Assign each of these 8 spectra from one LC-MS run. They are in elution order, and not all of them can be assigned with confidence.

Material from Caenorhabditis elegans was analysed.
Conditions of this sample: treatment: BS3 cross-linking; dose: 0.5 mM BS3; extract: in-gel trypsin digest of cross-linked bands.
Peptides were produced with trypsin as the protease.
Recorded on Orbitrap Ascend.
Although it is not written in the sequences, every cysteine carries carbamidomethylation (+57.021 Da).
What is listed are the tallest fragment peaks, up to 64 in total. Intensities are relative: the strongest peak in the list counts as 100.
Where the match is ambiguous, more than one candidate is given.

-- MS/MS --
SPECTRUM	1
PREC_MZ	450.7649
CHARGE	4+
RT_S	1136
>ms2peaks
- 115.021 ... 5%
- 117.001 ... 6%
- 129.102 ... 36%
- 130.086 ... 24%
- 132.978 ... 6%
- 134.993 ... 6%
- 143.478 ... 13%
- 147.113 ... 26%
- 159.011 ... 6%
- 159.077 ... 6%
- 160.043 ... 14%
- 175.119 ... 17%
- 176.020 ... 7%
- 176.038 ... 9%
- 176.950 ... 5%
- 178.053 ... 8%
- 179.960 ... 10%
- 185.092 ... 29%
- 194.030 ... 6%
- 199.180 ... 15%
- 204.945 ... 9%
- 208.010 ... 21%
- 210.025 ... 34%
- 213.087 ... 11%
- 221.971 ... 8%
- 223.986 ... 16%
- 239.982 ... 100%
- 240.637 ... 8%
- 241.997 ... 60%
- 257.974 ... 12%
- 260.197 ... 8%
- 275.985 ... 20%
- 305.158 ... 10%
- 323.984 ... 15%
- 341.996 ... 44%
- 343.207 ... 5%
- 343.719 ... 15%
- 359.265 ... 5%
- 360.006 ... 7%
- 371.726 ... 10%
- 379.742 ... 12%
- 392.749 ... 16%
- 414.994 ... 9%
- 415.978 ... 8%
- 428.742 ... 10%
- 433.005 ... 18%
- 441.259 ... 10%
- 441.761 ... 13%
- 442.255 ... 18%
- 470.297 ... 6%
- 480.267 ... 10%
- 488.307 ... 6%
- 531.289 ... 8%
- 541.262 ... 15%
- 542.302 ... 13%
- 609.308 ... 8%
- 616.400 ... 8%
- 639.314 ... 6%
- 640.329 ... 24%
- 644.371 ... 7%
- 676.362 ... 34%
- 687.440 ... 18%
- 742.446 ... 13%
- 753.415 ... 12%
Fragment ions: no assignments
Best match: not identified

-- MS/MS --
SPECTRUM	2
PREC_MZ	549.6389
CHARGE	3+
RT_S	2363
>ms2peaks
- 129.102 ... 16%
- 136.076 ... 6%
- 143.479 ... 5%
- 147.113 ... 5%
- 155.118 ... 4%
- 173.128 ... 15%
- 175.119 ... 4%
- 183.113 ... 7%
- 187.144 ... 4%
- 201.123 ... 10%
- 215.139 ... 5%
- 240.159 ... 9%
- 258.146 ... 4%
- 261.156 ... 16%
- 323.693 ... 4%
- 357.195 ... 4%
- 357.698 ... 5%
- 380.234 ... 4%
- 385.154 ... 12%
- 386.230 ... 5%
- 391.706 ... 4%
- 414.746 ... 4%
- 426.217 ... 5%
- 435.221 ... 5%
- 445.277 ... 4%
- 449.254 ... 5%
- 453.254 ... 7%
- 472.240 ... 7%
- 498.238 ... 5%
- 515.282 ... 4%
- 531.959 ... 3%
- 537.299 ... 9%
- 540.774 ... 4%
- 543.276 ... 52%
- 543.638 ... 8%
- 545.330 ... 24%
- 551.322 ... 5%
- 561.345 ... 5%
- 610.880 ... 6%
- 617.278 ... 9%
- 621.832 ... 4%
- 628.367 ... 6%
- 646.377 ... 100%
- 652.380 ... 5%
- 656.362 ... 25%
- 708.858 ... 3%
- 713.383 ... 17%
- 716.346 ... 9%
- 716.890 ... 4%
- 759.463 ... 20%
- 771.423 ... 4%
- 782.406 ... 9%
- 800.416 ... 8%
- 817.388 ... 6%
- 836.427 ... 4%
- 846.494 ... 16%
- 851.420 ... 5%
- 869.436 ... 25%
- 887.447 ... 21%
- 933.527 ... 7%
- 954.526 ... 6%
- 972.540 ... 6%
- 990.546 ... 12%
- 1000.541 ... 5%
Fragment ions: no assignments
Best match: no peptide assigned

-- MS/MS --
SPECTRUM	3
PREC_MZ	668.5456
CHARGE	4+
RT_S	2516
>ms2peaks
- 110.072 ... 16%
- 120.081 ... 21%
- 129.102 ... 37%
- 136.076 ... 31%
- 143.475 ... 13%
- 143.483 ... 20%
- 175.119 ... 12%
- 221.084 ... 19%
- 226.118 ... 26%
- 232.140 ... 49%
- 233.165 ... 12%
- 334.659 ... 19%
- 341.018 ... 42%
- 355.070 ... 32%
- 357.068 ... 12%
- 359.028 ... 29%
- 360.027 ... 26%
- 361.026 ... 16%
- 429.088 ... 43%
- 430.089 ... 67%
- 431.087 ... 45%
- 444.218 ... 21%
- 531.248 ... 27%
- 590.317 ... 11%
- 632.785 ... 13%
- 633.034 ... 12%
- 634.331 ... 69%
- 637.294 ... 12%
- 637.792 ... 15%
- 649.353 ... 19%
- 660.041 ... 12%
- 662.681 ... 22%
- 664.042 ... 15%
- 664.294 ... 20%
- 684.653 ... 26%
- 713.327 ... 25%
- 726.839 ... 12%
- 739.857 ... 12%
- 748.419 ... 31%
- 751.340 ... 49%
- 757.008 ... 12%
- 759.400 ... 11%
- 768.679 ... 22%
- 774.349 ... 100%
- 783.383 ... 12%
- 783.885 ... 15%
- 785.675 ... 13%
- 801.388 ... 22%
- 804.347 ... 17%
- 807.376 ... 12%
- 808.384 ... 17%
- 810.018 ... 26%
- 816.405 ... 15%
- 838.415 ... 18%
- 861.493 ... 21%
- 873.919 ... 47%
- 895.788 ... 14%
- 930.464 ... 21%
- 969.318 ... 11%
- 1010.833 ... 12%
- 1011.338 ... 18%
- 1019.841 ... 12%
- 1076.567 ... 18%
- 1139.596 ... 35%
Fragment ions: no assignments
Best match: no reliable match

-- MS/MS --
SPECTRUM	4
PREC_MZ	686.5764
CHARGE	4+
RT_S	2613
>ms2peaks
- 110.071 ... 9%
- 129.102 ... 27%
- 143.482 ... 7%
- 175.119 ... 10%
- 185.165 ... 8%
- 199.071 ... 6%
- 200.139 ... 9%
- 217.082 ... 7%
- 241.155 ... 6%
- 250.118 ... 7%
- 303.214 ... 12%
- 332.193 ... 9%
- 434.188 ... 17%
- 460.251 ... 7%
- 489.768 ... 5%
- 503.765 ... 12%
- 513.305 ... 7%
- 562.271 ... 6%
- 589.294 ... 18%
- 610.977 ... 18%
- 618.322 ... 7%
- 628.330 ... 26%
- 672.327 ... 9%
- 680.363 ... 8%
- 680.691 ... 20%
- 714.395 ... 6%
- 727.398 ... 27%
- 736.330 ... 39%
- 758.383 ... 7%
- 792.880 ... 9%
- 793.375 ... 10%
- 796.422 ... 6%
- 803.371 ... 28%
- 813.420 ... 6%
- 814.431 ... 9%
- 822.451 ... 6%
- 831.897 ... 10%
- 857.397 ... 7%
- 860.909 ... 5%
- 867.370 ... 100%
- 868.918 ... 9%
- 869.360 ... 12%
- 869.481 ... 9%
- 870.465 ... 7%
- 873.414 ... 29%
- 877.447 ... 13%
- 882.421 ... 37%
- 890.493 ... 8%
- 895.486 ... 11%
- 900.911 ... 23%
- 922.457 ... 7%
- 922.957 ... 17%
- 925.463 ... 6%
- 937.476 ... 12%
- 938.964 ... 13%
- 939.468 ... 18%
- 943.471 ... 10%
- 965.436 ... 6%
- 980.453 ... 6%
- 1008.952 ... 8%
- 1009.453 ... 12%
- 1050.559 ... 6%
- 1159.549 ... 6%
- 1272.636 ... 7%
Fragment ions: 129.102 y1-H2O, 199.071 internal-SE-H2O, 200.139 b2, 217.082 internal-SE, 332.193 y3, 434.188 y7(2+), 460.251 y4, 513.305 b5, 589.294 y5, 628.330 b6, 672.327 y6-CH4SO, 727.398 b7, 736.330 y6, 758.383 b14(2+), 792.880 y13(2+), 793.375 y13(2+) M+1, 796.422 b8-H2O, 803.371 y7-CH4SO, 814.431 b8, 831.897 b15(2+), 857.397 y14(2+), 867.370 y7, 868.918 y15-CH4SO(2+), 873.414 b16-H2O(2+), 882.421 b16(2+), 900.911 y15(2+), 925.463 b9-H2O, 938.964 b17(2+), 939.468 b17(2+) M+1, 943.471 b9, 965.436 y16(2+), 980.453 y8, 1008.952 y17(2+), 1009.453 y17(2+) M+1, 1159.549 b11, 1272.636 b12
Best match: AKAELDVSESELKDM[+15.9949]TIMM[+15.9949]EQGQK
Confidence: 0.90
Competing matches: AKAELDVSESELKDM[+15.9949]TIM[+15.9949]MEQGQK (confidence 0.05)
These differ only in where the modification sits.
Intensity explained: 69%

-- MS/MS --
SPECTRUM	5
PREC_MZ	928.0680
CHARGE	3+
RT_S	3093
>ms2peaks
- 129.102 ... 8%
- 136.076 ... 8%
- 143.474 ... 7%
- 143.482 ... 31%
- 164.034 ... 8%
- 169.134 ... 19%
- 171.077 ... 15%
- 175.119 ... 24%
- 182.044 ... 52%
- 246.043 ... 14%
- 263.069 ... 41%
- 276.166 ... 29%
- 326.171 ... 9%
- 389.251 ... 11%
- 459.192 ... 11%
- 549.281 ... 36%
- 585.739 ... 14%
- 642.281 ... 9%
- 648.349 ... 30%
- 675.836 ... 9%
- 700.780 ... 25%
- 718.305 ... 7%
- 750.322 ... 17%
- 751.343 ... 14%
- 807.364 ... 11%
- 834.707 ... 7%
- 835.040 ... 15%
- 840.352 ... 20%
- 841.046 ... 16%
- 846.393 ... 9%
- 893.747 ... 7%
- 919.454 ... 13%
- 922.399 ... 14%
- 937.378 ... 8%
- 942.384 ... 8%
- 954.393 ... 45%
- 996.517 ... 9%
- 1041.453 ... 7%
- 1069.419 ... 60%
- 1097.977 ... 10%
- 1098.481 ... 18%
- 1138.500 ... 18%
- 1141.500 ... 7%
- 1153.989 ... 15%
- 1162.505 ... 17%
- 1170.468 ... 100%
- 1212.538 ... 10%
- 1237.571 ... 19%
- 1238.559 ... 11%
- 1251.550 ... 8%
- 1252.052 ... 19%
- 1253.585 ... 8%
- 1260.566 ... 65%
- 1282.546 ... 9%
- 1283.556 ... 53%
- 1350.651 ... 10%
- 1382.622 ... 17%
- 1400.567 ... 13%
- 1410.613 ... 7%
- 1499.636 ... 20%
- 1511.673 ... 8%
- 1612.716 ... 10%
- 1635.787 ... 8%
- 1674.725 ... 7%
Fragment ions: no assignments
Best match: none found

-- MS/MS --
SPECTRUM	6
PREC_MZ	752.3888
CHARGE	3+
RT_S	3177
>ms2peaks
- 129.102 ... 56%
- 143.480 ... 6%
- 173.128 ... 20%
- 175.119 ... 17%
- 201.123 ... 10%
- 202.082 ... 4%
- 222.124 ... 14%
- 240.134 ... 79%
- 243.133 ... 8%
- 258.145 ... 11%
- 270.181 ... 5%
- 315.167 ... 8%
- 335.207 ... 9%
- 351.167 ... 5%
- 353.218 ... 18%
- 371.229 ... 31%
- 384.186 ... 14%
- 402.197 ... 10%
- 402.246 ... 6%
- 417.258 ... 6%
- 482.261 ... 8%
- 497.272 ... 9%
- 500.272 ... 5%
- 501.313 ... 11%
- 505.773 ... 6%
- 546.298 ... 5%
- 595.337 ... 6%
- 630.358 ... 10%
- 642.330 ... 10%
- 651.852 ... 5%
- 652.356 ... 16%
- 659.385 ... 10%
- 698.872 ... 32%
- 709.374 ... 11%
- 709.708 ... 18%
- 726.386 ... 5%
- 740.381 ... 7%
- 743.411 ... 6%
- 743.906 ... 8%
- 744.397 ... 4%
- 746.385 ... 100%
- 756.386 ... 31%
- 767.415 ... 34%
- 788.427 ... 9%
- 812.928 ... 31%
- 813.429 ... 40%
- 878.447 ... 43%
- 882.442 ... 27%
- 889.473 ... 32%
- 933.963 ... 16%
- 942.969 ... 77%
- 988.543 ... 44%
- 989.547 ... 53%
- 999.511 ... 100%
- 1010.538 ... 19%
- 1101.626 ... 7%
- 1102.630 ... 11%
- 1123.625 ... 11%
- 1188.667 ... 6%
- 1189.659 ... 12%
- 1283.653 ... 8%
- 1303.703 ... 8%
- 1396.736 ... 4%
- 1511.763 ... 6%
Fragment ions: 175.119 y1, 240.134 b2-H2O, 243.133 internal-IE, 258.145 b2, 353.218 b3-H2O, 371.229 b3, 402.246 y3, 482.261 b4-H2O, 500.272 b4, 501.313 y4, 505.773 y8(2+), 630.358 y5, 642.330 y10(2+), 698.872 y11(2+), 709.374 y17(3+), 709.708 y17(3+) M+1, 726.386 b6-H2O, 744.397 b6, 746.385 precursor-H2O(3+), 756.386 y12(2+), 767.415 y6, 812.928 y13(2+), 813.429 y13(2+) M+1, 878.447 y14(2+), 882.442 y7, 933.963 y15-H2O(2+), 942.969 y15(2+), 999.511 y16(2+), 1010.538 y8, 1123.625 y9, 1283.653 y10, 1396.736 y11, 1511.763 y12
Best match: EKIEMLDLCLKDHEVNIR
Confidence: 0.99
Competing matches: none
Intensity explained: 67%

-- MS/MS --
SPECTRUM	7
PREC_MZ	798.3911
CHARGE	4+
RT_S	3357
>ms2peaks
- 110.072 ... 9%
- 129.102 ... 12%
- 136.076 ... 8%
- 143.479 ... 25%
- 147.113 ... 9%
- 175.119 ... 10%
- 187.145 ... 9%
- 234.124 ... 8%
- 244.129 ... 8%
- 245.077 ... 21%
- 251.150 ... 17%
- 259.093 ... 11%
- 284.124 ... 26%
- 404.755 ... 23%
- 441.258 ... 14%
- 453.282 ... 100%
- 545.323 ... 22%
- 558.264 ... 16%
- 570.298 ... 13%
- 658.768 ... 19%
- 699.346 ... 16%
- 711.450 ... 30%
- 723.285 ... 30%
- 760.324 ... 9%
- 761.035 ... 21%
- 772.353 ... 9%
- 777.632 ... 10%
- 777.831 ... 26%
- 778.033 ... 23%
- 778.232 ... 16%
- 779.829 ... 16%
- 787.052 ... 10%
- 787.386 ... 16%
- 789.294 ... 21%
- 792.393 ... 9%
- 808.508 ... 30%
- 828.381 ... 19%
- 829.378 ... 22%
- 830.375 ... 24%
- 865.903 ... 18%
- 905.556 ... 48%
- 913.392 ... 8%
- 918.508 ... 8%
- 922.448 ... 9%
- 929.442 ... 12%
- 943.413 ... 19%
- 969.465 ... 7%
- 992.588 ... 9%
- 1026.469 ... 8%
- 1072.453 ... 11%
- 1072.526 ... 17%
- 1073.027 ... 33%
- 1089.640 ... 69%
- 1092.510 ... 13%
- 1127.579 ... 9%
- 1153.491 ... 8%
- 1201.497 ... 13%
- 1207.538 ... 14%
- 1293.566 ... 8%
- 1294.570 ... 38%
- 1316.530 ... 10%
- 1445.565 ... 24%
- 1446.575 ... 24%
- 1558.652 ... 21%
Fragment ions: no assignments
Best match: unknown

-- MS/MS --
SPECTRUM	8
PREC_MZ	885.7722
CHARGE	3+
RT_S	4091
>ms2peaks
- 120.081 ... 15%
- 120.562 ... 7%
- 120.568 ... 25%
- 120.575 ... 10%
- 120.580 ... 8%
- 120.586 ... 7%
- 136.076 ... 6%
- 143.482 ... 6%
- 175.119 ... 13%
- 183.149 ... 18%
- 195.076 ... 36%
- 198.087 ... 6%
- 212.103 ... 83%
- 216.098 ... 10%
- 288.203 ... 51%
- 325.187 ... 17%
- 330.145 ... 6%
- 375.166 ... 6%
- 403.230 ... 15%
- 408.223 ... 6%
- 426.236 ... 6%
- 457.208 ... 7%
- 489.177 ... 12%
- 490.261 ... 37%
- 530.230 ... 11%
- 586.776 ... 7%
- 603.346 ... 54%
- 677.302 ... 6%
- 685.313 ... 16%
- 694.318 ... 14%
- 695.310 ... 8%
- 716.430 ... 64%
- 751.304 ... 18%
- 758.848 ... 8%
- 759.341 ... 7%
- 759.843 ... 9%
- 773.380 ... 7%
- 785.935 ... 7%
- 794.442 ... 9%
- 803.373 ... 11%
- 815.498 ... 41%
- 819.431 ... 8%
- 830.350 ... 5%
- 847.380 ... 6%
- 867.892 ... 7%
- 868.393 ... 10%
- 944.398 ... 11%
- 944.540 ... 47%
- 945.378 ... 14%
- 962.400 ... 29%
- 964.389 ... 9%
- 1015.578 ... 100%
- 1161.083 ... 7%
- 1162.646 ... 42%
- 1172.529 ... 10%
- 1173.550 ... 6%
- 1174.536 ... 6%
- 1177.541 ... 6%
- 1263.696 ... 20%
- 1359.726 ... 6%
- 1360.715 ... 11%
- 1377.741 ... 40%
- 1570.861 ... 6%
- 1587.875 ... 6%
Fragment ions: no assignments
Best match: no confident match